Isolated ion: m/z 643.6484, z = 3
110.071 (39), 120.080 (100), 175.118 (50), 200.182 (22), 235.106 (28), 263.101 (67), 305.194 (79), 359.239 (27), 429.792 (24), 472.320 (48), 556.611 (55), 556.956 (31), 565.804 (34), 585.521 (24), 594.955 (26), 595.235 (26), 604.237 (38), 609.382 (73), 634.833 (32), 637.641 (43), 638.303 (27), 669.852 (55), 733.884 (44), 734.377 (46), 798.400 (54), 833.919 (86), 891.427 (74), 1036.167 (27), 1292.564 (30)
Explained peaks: no ion series assigned
Proposed peptide: not identified

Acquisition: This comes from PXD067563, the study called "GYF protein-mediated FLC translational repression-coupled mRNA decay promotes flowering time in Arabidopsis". The biological material was derived from Arabidopsis thaliana. Sample details: material: seedlings; time: 1 week old; genotype: wild type; treatment: GFP-Trap pull-down; extract: GFP-Trap immunoprecipitate, on-bead digest. The proteins had been digested by trypsin. How were the spectra acquired? On Orbitrap Eclipse, using HCD.